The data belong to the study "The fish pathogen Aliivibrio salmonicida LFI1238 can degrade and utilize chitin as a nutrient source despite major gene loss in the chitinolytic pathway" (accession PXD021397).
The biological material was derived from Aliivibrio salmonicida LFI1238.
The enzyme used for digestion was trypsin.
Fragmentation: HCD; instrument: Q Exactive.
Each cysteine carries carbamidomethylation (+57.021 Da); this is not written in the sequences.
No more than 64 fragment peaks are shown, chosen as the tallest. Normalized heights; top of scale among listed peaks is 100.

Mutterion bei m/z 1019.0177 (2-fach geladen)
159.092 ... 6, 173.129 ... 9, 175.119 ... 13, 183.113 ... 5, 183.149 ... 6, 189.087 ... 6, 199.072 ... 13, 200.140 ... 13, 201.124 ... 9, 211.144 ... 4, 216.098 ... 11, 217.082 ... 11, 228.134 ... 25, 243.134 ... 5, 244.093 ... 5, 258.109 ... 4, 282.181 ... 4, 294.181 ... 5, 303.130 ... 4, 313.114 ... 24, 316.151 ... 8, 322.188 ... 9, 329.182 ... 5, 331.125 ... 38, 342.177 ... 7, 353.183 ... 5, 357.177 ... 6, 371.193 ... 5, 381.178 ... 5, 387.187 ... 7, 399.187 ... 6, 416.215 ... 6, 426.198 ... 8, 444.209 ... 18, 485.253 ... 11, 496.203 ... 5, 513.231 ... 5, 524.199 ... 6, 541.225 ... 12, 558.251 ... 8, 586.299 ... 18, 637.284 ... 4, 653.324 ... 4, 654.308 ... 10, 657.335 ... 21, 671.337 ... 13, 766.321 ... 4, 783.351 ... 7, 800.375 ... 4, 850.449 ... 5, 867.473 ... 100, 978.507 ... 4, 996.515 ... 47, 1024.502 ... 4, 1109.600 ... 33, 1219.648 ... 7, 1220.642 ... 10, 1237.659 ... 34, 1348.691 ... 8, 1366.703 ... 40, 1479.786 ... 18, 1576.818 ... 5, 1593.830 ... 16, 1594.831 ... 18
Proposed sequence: DTNLNLEQLEPIATYFR (almost certain, 99%)
Calculated mass: 2036.0215 Da | Precursor error: -0.3 ppm | Bonds covered: 14 of 16 | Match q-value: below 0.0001 | Species: Aliivibrio salmonicida | Observed mass: 2036.021 Da
Assigned peaks:
175.12	y1
322.19	y2
485.25	y3
586.30	y4
657.34	y5
867.47	y7
996.52	y8
1109.60	y9
1237.66	y10
1366.70	y11
1479.79	y12
1593.83	y13
217.08	b2
331.13	b3
444.21	b4
558.25	b5
671.34	b6
800.38	b7
850.45	y7-NH3
978.51	y8-H2O
1219.65	y10-H2O
1220.64	y10-NH3
1348.69	y11-H2O
199.07	b2-H2O
313.11	b3-H2O
426.20	b4-H2O
541.23	b5-NH3
653.32	b6-H2O
654.31	b6-NH3
783.35	b7-NH3
1024.50	b9-NH3
189.09	a2
303.13	a3
416.22	a4
183.15	internal PI-CO
200.14	internal NL-CO
211.14	internal PI
216.10	internal TN
228.13	internal NL
243.13	internal LE
258.11	internal EQ
282.18	internal PIA
329.18	internal TNL
342.18	internal NLN
353.18	internal LEQ-H2O
357.18	internal NLE
371.19	internal LEQ
1594.83	y13 M+1